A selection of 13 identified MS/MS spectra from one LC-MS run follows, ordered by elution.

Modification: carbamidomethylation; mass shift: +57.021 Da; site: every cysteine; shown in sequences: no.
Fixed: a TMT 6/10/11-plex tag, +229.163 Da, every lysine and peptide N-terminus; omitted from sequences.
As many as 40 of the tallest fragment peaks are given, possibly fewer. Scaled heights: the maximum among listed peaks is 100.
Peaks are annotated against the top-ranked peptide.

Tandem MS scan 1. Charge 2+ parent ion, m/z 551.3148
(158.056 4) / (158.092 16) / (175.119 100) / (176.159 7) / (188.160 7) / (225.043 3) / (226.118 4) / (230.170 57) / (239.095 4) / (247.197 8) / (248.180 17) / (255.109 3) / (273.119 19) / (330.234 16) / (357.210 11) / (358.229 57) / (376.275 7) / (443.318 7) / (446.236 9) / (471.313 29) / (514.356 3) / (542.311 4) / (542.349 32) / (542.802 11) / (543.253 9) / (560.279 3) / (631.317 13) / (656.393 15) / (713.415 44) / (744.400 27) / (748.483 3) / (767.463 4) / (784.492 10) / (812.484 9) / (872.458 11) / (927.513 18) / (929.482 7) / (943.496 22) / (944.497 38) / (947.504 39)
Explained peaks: 158.092: y1-NH3; 175.119: y1; 230.170: cleaved tag; 273.119: y2-NH3; 330.234: a1; 358.229: b1; 443.318: a2; 446.236: y4; 471.313: b2; 514.356: a3; 542.311: prec-H2O^2; 542.349: b3; 542.802: prec-NH3^2; 543.253: y5-NH3; 560.279: y5; 631.317: y6; 656.393: b4; 713.415: b5; 744.400: y7; 784.492: a6; 812.484: b6; 927.513: b7
First choice: QLANGVDR
Conf.: very strong, 99%
Error: +0.8 ppm
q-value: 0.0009

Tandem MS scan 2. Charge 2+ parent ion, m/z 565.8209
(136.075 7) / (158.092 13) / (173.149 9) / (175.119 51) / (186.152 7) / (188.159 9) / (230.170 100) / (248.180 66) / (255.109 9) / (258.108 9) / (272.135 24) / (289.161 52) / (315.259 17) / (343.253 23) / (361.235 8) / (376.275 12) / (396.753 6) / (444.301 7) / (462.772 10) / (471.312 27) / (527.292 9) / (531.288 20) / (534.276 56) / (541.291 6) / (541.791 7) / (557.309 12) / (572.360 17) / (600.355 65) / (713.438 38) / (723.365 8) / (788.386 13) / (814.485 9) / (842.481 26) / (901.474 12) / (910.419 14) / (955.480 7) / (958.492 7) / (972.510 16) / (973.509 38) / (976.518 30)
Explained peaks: 158.092: y1-NH3; 175.119: y1; 230.170: cleaved tag; 258.108: internal-QE; 272.135: y2-NH3; 289.161: y2; 315.259: a1; 343.253: b1; 471.312: b2; 531.288: y4; 557.309: prec-NH3^2; 572.360: a3; 600.355: b3; 713.438: b4; 788.386: y6; 814.485: a5; 842.481: b5
First choice: LQELENR
Conf.: very strong, 99%
Error: -1.9 ppm
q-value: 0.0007

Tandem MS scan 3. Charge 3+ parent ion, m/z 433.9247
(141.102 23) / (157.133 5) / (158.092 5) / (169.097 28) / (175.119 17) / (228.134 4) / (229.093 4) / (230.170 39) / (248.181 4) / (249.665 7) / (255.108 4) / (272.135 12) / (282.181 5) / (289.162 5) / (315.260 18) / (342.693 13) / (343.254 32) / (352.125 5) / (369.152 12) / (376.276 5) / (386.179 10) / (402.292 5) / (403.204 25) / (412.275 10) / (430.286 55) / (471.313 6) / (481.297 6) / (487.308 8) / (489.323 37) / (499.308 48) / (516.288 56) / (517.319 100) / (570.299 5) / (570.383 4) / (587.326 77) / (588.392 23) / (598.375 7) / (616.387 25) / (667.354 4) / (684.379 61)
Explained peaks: 141.102: internal-PA-CO; 158.092: y1-NH3; 169.097: internal-PA; 175.119: y1; 228.134: internal-IN; 229.093: internal-NN; 230.170: cleaved tag; 272.135: y2-NH3; 282.181: internal-PAI; 289.162: y2; 315.260: a1; 342.693: y6^2; 343.254: b1; 386.179: y3-NH3; 402.292: a2; 403.204: y3; 412.275: b2-H2O; 430.286: b2; 489.323: a3; 499.308: b3-H2O; 516.288: y4; 517.319: b3; 570.299: y5-NH3; 587.326: y5; 588.392: a4; 598.375: b4-H2O; 616.387: b4; 667.354: y6-NH3; 684.379: y6
First choice: ISSVPAINNR
Conf.: very strong, 99%
Error: +1.0 ppm
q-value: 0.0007

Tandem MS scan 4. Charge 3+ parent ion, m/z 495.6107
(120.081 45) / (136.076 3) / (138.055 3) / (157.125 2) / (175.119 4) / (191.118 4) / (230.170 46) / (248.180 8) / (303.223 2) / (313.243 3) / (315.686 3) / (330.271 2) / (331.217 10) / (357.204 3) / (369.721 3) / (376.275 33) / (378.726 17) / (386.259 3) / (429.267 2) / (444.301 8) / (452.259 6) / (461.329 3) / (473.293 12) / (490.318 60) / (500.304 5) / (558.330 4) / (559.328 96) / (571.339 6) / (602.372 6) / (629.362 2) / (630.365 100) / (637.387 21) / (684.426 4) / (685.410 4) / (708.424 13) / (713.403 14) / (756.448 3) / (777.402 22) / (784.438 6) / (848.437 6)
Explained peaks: 120.081: imm(F); 230.170: cleaved tag; 303.223: a1; 331.217: b1; 376.275: y1; 444.301: b2; 473.293: y2-NH3; 490.318: y2; 559.328: b3; 602.372: a4; 630.365: b4; 637.387: y3; 708.424: y4; 713.403: b5-CH4SO; 777.402: b5; 784.438: b6-CH4SO; 848.437: b6
First choice: TLDAM(+15.99)AFNK
Conf.: very strong, 99%
Error: -0.5 ppm
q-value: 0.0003

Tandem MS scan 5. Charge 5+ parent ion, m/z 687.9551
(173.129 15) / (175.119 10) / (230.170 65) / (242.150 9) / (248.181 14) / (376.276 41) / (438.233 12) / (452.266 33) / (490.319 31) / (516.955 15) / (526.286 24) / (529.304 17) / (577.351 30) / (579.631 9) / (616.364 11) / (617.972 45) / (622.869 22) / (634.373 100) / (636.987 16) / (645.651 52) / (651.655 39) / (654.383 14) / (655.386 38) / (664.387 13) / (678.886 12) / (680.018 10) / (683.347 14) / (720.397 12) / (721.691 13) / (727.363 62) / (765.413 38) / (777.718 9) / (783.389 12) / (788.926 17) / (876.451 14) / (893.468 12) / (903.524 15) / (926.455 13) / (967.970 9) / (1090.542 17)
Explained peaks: 230.170: cleaved tag; 376.276: y1; 438.233: y6-H2O^2; 452.266: b5^2; 490.319: y2; 529.304: b7^2; 577.351: y3; 616.364: y4-H2O; 634.373: y4; 765.413: y5; 876.451: y6-NH3; 893.468: y6; 903.524: b5
First choice: RQIFEPGLGM(+15.99)EHCDTLNVSLQMGSNK
Conf.: strong, 90%
Error: +7.0 ppm
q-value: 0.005

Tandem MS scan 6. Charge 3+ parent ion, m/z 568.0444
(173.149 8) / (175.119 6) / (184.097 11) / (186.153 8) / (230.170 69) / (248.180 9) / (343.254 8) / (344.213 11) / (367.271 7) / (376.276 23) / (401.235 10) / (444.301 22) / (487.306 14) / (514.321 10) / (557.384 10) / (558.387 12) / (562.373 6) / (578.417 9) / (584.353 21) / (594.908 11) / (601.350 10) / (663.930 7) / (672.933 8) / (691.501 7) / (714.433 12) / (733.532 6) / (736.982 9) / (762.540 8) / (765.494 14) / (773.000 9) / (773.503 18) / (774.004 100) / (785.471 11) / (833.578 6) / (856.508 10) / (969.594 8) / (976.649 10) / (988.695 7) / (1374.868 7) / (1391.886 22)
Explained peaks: 230.170: cleaved tag; 344.213: b1; 367.271: y2^2; 376.276: y1; 401.235: b2; 514.321: b3; 562.373: prec-NH3^3; 594.908: y7^2; 601.350: b4; 663.930: b9^2; 714.433: b5; 733.532: y2; 785.471: b6; 856.508: b7; 969.594: b8; 988.695: y5
First choice: NGLSLAALKK
Conf.: very strong, 99%
Error: -0.4 ppm
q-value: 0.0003

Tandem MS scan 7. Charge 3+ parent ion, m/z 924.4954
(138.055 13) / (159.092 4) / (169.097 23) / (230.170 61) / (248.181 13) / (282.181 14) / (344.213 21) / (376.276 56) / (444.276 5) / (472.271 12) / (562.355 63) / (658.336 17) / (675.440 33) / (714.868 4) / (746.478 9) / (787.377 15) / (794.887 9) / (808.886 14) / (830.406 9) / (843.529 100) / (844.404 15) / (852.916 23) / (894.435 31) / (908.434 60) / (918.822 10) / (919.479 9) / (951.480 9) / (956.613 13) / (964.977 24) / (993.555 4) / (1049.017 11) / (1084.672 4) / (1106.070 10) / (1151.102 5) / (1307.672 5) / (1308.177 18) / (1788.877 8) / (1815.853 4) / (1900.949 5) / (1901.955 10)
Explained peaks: 159.092: imm(W); 169.097: internal-PA; 230.170: cleaved tag; 282.181: internal-LPA; 344.213: b1; 376.276: y1; 444.276: a2; 472.271: b2; 562.355: y2; 658.336: b4; 675.440: y3; 746.478: y4; 787.377: b5; 808.886: b13^2; 843.529: y5; 844.404: b14^2; 908.434: b15^2; 918.822: prec-NH3^3; 956.613: y6; 964.977: b16^2; 1049.017: b18^2; 1084.672: y7; 1815.853: b15
First choice: NQGEEQRGGGTLCAQLPALWK
Conf.: very strong, 99%
Error: +1.9 ppm
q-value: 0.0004

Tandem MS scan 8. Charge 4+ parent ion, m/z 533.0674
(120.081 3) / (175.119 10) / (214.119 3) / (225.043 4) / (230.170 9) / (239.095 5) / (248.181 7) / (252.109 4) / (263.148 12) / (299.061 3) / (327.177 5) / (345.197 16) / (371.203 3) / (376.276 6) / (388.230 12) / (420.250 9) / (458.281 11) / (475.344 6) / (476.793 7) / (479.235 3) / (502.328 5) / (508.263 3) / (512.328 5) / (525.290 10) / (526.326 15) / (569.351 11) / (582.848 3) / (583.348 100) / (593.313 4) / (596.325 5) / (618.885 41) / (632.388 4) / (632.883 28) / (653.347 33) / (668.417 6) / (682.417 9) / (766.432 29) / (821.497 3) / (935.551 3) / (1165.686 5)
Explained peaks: 175.119: y1; 214.119: internal-VN; 230.170: cleaved tag; 252.109: internal-HN; 263.148: y4^2; 327.177: y6^2; 345.197: b1; 371.203: y3-NH3; 388.230: y3; 420.250: b5^2; 458.281: b2; 476.793: b6^2; 508.263: y4-NH3; 525.290: y4; 526.326: b7^2; 583.348: b8^2; 596.325: y5; 632.883: b9^2; 653.347: y6; 682.417: b10^2; 766.432: y7; 935.551: b6-NH3; 1165.686: b8
First choice: DIPQRLVNVVLGAHNVR
Conf.: very strong, 99%
Error: -1.3 ppm
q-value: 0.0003

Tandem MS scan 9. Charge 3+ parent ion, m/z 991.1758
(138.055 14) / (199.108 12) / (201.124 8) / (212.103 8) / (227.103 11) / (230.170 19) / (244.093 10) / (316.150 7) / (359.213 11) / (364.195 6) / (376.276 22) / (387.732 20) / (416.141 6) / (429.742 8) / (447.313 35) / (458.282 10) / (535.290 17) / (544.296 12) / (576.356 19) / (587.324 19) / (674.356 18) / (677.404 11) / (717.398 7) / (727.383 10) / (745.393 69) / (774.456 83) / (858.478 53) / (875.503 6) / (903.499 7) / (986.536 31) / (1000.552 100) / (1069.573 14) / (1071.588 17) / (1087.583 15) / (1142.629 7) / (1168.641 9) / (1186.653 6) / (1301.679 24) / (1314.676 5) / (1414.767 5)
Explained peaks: 199.108: internal-PT; 201.124: internal-TV; 227.103: internal-PE; 230.170: cleaved tag; 244.093: internal-NE; 316.150: internal-VES; 359.213: b1; 376.276: y1; 387.732: y5^2; 416.141: internal-NEGD; 447.313: y2; 458.282: b2; 576.356: y3; 587.324: b3; 674.356: b4; 677.404: y4; 717.398: a5; 727.383: b5-H2O; 745.393: b5; 774.456: y5; 858.478: b6; 903.499: y6; 986.536: b7; 1000.552: y7; 1069.573: b8-H2O; 1071.588: y8; 1087.583: b8; 1142.629: y9; 1168.641: b9-H2O; 1186.653: b9; 1301.679: b10; 1314.676: y11; 1414.767: b11
First choice: EVESALQTVDLNEGDAAPEPTEAK
Conf.: very strong, 99%
Error: -0.7 ppm
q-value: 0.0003

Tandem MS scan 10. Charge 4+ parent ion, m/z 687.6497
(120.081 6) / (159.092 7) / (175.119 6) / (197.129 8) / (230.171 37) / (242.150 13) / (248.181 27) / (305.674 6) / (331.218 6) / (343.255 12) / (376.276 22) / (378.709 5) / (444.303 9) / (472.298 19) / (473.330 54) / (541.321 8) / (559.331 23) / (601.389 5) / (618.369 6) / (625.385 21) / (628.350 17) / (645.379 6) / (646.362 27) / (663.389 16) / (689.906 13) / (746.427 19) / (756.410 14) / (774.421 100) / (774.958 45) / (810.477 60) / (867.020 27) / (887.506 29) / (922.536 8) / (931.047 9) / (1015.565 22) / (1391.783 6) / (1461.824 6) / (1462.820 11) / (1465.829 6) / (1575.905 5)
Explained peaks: 230.171: cleaved tag; 242.150: internal-QL; 343.255: b1; 376.276: y1; 444.303: a2; 472.298: b2; 473.330: y2; 541.321: b3-H2O; 559.331: b3; 601.389: y3; 618.369: a4; 625.385: y8^2; 628.350: b4-H2O; 646.362: b4; 689.906: y9^2; 746.427: a5; 756.410: b5-H2O; 774.421: b5; 774.958: y11^2; 810.477: y12^2; 867.020: y13^2; 887.506: b6; 922.536: y14-NH3^2; 931.047: y14^2; 1015.565: b7
First choice: LESSQLQIAGLEHLRELQPK
Conf.: very strong, 99%
Error: -1.8 ppm
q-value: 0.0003

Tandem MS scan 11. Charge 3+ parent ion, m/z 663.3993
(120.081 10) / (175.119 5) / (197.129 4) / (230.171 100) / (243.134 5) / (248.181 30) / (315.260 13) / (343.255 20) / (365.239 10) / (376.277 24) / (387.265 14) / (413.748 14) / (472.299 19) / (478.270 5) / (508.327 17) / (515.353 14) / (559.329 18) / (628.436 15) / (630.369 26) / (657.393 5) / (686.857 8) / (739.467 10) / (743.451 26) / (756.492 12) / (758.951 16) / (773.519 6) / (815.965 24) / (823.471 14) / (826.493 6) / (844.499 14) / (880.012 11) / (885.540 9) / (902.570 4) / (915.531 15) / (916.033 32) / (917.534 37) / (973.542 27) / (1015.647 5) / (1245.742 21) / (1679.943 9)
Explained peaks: 230.171: cleaved tag; 243.134: internal-EL; 315.260: a1; 343.255: b1; 376.277: y1; 387.265: y4^2; 472.299: b2; 508.327: y6^2; 515.353: y2-NH3; 559.329: b3; 628.436: y3-NH3; 630.369: b4; 657.393: prec-H2O^3; 743.451: b5; 756.492: y4-NH3; 758.951: y11^2; 773.519: y4; 823.471: y12^2; 826.493: b6-H2O; 844.499: b6; 885.540: y5-NH3; 902.570: y5; 973.542: b7; 1015.647: y6; 1245.742: y8
First choice: LESALTELEQLRK
Conf.: very strong, 99%
Error: +2.1 ppm
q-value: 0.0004

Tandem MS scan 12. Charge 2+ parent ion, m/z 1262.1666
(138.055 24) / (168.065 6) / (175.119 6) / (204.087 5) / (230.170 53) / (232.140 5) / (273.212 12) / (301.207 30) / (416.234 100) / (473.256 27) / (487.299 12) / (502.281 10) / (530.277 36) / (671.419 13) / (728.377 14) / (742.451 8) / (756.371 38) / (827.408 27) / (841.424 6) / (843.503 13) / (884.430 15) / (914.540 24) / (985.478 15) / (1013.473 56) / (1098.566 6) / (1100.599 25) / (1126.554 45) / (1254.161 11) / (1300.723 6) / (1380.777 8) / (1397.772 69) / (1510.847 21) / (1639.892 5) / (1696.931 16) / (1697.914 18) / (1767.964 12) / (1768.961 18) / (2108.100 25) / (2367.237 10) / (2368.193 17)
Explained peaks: 175.119: y1; 230.170: cleaved tag; 232.140: y2; 273.212: a1; 301.207: b1; 416.234: b2; 473.256: b3; 487.299: y5; 502.281: a4; 530.277: b4; 671.419: y7; 728.377: a6; 742.451: y8; 756.371: b6; 827.408: b7; 843.503: y9; 884.430: b8; 914.540: y10; 985.478: a9; 1013.473: b9; 1098.566: a10; 1100.599: y12; 1126.554: b10; 1300.723: y14; 1397.772: y15; 1510.847: y16; 1639.892: y17; 1696.931: y18; 1767.964: y19; 1768.961: y19 13C
First choice: ADGGPEAGELPSIGEATAALALAGR
Conf.: very strong, 99%
Error: +0.3 ppm
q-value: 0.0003

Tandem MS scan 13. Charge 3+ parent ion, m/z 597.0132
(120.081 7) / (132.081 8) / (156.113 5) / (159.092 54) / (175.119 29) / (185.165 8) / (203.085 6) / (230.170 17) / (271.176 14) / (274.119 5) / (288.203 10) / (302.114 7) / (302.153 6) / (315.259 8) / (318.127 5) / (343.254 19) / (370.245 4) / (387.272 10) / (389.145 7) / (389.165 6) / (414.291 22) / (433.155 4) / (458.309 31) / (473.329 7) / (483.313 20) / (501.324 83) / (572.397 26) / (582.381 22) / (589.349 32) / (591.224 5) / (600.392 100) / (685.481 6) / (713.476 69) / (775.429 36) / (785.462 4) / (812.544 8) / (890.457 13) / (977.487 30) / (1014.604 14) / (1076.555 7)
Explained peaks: 159.092: imm(W); 175.119: y1; 203.085: internal-MA; 230.170: cleaved tag; 271.176: y2-NH3; 274.119: internal-DW-CO; 288.203: y2; 302.114: internal-DW; 302.153: internal-MAV; 315.259: a1; 318.127: internal-WM; 343.254: b1; 370.245: y3-NH3; 387.272: y3; 389.145: internal-SDW; 389.165: internal-WMA; 414.291: b2; 433.155: internal-DWM; 458.309: y4; 473.329: a3; 483.313: b3-H2O; 501.324: b3; 572.397: a4; 582.381: b4-H2O; 589.349: y5; 600.392: b4; 685.481: a5; 713.476: b5; 775.429: y6; 812.544: b6; 890.457: y7; 977.487: y8; 1014.604: b8; 1076.555: y9
First choice: LASVLVSDWMAVIR
Conf.: very strong, 99%
Error: +0.4 ppm
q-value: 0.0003

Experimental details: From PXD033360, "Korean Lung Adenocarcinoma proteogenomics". The sample originates from Homo sapiens. Conditions of this sample: material: lung tissue; clinical group: never-smoker lung adenocarcinoma without EGFR or ALK alteration; extract: tryptic peptides, high-pH reversed-phase fraction, global proteome; fraction: 6. Digest: trypsin. Run on Q Exactive, fragmented with HCD.